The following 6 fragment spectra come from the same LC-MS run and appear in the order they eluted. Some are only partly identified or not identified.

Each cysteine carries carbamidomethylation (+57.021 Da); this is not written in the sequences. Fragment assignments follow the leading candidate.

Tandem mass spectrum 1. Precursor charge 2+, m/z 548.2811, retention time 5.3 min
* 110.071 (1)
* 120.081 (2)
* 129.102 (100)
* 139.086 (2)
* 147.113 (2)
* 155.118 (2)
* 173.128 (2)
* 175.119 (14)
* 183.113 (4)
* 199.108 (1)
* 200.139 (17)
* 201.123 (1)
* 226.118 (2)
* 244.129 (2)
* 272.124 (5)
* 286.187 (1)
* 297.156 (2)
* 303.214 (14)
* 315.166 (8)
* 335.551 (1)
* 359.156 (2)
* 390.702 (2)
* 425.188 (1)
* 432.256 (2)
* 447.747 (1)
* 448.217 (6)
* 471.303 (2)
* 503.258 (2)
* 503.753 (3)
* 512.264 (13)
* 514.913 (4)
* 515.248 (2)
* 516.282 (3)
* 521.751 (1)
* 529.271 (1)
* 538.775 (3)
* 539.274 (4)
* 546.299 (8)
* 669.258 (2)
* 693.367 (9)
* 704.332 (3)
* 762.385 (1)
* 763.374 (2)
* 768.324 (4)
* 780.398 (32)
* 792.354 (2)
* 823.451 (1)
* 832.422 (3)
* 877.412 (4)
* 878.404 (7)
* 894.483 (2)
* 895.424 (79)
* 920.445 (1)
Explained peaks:
147.113: y(1)
425.188: y(3)
669.258: y(5)
768.324: y(6)
200.139: b(2)
129.102: y(1)-H2O
704.332: y(6)-CH4SO
832.422: y(7)-CH4SO
878.404: y(7)-H2O
503.753: y(8)-H2O^2
183.113: b(2)-NH3
516.282: p-CH4SO^2
539.274: p-H2O^2
Plausible peptides:
#1 AKKVEDM(+15.99)MK [about even]
#2 AKKVEDMM(+15.99)K [about even]
The peaks do not settle the modification site.
Further peaks fit a co-eluting peptide: AKDSFNEKR (2+, m/z 547.78): y(1) 175.119, y(2) 303.214, b(3) 315.166, y(3) 432.256, y(4) 546.299, y(5) 693.367, y(6) 780.398, b(7) 792.354, y(7) 895.424, b(8) 920.445

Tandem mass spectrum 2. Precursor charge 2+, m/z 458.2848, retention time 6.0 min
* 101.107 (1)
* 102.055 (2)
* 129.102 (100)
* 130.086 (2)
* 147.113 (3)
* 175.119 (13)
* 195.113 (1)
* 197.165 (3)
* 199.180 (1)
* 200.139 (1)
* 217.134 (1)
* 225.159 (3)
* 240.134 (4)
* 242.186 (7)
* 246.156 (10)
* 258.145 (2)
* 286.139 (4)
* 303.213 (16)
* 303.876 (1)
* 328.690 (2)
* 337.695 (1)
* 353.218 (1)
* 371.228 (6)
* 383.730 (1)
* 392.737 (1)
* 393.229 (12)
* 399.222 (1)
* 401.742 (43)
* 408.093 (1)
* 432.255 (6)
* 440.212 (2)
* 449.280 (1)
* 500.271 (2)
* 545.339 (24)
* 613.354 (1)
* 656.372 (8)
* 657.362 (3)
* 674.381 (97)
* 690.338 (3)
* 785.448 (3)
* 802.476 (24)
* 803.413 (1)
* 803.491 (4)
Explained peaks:
147.113: y(1)
303.213: y(2)
432.255: y(3)
545.339: y(4)
674.381: y(5)
337.695: y(5)^2
802.476: y(6)
401.742: y(6)^2
242.186: b(2)
371.228: b(3)
613.354: b(5)
129.102: y(1)-H2O
130.086: y(1)-NH3
656.372: y(5)-H2O
657.362: y(5)-NH3
328.690: y(5)-H2O^2
785.448: y(6)-NH3
392.737: y(6)-H2O^2
393.229: y(6)-NH3^2
225.159: b(2)-NH3
353.218: b(3)-H2O
449.280: p-H2O^2
240.134: KE-H2O internal
258.145: KE internal
500.271: KEIE internal
101.107: immonium K
102.055: immonium E
Plausible peptides:
#1 LKEIERK [more likely than not]
#2 IKELEKR [less likely]
More than one sequence is compatible with the scan.

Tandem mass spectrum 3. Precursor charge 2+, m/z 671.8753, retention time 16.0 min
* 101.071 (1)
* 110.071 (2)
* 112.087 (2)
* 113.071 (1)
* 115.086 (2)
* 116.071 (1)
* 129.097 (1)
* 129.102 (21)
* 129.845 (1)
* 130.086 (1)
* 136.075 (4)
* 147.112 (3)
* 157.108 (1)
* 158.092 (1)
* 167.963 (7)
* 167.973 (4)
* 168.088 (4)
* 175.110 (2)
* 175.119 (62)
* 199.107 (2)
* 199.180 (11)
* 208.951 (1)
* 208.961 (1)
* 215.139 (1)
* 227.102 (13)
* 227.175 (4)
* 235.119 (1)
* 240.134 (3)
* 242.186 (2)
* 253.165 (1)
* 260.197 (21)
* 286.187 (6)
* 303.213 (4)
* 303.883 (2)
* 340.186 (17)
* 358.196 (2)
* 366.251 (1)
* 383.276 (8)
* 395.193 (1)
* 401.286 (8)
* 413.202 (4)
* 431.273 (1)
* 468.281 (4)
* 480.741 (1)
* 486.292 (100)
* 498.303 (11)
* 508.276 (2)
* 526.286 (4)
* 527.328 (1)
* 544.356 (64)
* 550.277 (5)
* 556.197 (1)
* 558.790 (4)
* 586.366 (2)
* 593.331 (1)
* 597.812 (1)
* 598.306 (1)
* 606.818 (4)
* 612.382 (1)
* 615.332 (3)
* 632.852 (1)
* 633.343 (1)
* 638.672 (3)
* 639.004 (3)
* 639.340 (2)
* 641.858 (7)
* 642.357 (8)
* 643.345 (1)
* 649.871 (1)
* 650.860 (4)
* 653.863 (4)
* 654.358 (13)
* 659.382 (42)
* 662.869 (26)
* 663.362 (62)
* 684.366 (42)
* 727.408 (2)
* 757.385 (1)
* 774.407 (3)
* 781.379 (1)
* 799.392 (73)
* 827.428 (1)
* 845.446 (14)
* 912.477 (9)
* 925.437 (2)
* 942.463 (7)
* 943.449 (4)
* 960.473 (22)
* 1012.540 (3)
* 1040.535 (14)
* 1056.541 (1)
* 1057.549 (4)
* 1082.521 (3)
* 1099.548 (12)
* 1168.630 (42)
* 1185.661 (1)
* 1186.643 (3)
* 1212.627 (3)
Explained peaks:
175.119: y(1)
303.213: y(2)
431.273: y(3)
544.356: y(4)
659.382: y(5)
774.407: y(6)
845.446: y(7)
960.473: y(8)
480.741: y(8)^2
558.790: y(9)^2
615.332: y(10)^2
227.175: b(2)
383.276: b(3)
498.303: b(4)
684.366: b(6)
799.392: b(7)
912.477: b(8)
1040.535: b(9)
1168.630: b(10)
157.108: y(1)-H2O
158.092: y(1)-NH3
286.187: y(2)-NH3
527.328: y(4)-NH3
642.357: y(5)-NH3
757.385: y(6)-NH3
827.428: y(7)-H2O
942.463: y(8)-H2O
943.449: y(8)-NH3
1099.548: y(9)-NH3
550.277: y(9)-NH3^2
1212.627: y(10)-NH3
606.818: y(10)-NH3^2
366.251: b(3)-NH3
781.379: b(7)-H2O
199.180: a(2)
1012.540: a(9)
662.869: p-H2O^2
663.362: p-NH3^2
101.071: immonium Q
112.087: immonium R-NH3
Plausible peptides:
#1 LLRDADDLQKR [almost certain]
Calculated mass: 1341.7365 Da | Precursor error: -0.3 ppm | Residues whose order the peaks leave open: none

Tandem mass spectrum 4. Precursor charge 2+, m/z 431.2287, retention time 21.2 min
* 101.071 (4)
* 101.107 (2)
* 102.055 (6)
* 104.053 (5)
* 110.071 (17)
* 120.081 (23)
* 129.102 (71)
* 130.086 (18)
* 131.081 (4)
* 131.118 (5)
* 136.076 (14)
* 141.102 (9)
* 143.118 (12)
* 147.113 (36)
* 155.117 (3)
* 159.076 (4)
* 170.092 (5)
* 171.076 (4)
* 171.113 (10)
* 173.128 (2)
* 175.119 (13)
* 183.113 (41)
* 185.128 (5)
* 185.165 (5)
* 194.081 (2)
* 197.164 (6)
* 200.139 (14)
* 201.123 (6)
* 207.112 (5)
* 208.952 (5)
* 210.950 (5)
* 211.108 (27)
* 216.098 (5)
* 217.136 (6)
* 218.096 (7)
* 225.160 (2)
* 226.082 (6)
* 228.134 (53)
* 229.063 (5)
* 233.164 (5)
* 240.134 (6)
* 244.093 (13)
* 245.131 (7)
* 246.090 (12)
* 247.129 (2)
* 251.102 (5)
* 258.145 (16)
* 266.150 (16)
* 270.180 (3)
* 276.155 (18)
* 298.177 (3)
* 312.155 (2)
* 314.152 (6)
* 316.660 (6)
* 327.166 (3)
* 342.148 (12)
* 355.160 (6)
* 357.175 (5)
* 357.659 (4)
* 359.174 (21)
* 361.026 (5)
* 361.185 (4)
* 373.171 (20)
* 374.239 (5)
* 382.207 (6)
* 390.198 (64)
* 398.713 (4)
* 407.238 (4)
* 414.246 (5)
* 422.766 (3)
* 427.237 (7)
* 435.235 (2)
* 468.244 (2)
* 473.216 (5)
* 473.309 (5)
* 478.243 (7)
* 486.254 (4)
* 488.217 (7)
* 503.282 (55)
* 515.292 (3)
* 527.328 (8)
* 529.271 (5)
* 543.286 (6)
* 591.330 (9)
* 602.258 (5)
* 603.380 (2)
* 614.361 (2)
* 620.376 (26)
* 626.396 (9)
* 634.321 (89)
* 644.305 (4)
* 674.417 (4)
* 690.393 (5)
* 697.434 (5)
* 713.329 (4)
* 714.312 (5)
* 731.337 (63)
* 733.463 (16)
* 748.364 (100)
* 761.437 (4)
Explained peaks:
147.113: y(1)
276.155: y(2)
390.198: y(3)
503.282: y(4)
634.321: y(5)
748.364: y(6)
228.134: b(2)
359.174: b(3)
129.102: y(1)-H2O
130.086: y(1)-NH3
258.145: y(2)-H2O
373.171: y(3)-NH3
486.254: y(4)-NH3
731.337: y(6)-NH3
211.108: b(2)-NH3
342.148: b(3)-NH3
200.139: a(2)
216.098: NE-CO internal
217.136: ML-CO internal
218.096: NM-CO internal
226.082: NE-H2O internal
244.093: NE internal
245.131: ML internal
246.090: NM internal
357.175: LNE internal
473.216: NMLN internal
488.217: MLNE internal
101.107: immonium K
102.055: immonium E
104.053: immonium M
Plausible peptides:
#1 LNMLNEK [almost certain]
Calculated mass: 860.4426 Da | Precursor error: +0.3 ppm | Residues whose order the peaks leave open: none

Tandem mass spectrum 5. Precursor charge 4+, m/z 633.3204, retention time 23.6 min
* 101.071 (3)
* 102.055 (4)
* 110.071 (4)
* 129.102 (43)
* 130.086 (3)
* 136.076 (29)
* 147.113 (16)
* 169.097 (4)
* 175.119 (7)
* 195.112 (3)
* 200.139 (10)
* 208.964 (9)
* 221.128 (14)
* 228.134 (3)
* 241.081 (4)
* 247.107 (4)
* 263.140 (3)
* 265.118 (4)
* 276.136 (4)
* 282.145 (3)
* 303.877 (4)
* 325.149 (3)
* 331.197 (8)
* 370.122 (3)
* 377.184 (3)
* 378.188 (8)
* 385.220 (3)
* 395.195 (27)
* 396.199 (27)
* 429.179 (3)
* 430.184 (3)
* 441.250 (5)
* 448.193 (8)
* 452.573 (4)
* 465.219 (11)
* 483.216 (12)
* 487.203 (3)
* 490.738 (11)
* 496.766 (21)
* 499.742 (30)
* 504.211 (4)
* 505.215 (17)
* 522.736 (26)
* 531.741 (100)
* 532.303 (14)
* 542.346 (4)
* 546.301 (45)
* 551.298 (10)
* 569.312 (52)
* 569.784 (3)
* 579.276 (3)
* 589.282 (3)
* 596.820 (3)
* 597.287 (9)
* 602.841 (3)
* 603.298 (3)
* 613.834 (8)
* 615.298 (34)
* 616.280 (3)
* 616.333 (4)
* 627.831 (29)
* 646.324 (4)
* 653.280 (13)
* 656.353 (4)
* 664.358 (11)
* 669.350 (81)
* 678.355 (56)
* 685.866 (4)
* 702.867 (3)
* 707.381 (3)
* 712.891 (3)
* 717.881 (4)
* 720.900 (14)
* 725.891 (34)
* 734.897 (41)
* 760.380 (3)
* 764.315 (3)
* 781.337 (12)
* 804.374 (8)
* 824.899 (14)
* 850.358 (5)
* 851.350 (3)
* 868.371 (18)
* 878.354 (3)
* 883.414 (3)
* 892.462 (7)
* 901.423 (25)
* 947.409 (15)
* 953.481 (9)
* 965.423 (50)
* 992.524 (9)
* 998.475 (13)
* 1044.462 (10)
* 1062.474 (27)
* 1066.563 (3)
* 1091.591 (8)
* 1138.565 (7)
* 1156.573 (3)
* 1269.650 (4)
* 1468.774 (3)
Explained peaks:
147.113: y(1)
395.195: y(3)
653.280: y(5)
781.337: y(6)
868.371: y(7)
965.423: y(8)
483.216: y(8)^2
1062.474: y(9)
531.741: y(9)^2
200.139: b(2)
385.220: b(4)
992.524: b(9)
496.766: b(9)^2
1091.591: b(10)
546.301: b(10)^2
627.831: b(11)^2
678.355: b(12)^2
452.573: b(12)^3
734.897: b(13)^2
129.102: y(1)-H2O
130.086: y(1)-NH3
331.197: y(3)-CH4SO
377.184: y(3)-H2O
589.282: y(5)-CH4SO
764.315: y(6)-NH3
804.374: y(7)-CH4SO
850.358: y(7)-H2O
851.350: y(7)-NH3
901.423: y(8)-CH4SO
947.409: y(8)-H2O
998.475: y(9)-CH4SO
1044.462: y(9)-H2O
499.742: y(9)-CH4SO^2
522.736: y(9)-H2O^2
579.276: y(10)-H2O^2
824.899: y(14)-H2O^2
669.350: b(12)-H2O^2
725.891: b(13)-H2O^2
195.112: PP internal
228.134: QV internal
247.107: YT-H2O internal
263.140: VY internal
265.118: YT internal
282.145: PPS internal
707.381: PREPQV internal
101.071: immonium Q
102.055: immonium E
136.076: immonium Y
Plausible peptides:
#1 AKGQPREPQVYTLPPSQEEM(+15.99)TK [almost certain]
Calculated mass: 2529.2533 Da | Precursor error: -0.3 ppm | Residues whose order the peaks leave open: A1-K2, G3-Q4, P5-Q9, M20-T21

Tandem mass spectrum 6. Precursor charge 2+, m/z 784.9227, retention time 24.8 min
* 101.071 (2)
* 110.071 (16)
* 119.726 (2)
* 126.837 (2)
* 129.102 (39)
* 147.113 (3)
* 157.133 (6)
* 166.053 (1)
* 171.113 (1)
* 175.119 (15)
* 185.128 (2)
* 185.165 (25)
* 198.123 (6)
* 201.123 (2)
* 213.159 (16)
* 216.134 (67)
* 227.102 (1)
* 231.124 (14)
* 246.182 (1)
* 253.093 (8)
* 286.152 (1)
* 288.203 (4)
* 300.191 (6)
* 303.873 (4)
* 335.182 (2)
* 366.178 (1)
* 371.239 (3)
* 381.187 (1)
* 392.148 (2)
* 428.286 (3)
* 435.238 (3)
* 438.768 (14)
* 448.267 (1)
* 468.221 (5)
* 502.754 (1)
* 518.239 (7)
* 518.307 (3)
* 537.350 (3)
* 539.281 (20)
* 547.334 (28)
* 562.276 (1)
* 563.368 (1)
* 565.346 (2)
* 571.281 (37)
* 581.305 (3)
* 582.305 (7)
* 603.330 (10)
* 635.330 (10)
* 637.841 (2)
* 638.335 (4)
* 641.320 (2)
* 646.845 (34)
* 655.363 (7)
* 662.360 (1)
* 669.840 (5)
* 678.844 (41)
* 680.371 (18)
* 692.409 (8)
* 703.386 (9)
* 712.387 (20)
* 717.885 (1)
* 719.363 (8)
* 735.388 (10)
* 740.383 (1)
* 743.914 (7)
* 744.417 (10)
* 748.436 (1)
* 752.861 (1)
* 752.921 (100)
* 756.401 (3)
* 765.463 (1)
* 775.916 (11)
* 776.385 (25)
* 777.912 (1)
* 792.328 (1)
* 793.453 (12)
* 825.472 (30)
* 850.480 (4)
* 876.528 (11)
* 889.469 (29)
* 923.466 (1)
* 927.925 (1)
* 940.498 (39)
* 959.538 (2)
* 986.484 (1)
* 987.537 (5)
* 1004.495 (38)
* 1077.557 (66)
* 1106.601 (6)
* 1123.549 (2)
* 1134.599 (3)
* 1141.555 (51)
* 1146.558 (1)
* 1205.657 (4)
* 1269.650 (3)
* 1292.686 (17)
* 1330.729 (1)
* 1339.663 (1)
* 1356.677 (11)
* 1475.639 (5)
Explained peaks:
175.119: y(1)
288.203: y(2)
435.238: y(3)
582.305: y(4)
719.363: y(5)
776.385: y(6)
889.469: y(7)
1004.495: y(8)
502.754: y(8)^2
1141.555: y(9)
571.281: y(9)^2
1269.650: y(10)
635.330: y(10)^2
1356.677: y(11)
678.844: y(11)^2
735.388: y(12)^2
213.159: b(2)
300.191: b(3)
428.286: b(4)
565.346: b(5)
680.371: b(6)
793.453: b(7)
850.480: b(8)
987.537: b(9)
1134.599: b(10)
641.320: b(11)^2
371.239: y(3)-CH4SO
518.307: y(4)-CH4SO
655.363: y(5)-CH4SO
712.387: y(6)-CH4SO
825.472: y(7)-CH4SO
940.498: y(8)-CH4SO
986.484: y(8)-H2O
1077.557: y(9)-CH4SO
1123.549: y(9)-H2O
539.281: y(9)-CH4SO^2
562.276: y(9)-H2O^2
1205.657: y(10)-CH4SO
603.330: y(10)-CH4SO^2
1292.686: y(11)-CH4SO
1339.663: y(11)-NH3
646.845: y(11)-CH4SO^2
669.840: y(11)-H2O^2
703.386: y(12)-CH4SO^2
547.334: b(5)-H2O
662.360: b(6)-H2O
1330.729: b(12)-CH4SO
185.165: a(2)
537.350: a(5)
765.463: a(7)
959.538: a(9)
1106.601: a(10)
752.921: p-CH4SO^2
775.916: p-H2O^2
171.113: LG internal
198.123: SK-H2O internal
201.123: IS internal
216.134: SK internal
253.093: HD internal
366.178: HDL internal
381.187: KHD internal
468.221: SKHD internal
110.071: immonium H
Plausible peptides:
#1 VISKHDLGHFM(+15.99)LR [almost certain]
Calculated mass: 1567.8293 Da | Precursor error: +1.0 ppm | Residues whose order the peaks leave open: none

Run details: Derived from Homo sapiens. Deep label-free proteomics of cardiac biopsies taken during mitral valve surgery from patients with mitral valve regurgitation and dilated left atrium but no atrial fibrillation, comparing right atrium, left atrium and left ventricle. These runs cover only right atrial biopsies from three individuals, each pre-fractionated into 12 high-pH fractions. Experimental condition: material: right atrium biopsy; clinical group: mitral valve regurgitation; fraction: 5. Protease: trypsin. MS instrument: Q Exactive | fragmentation: HCD.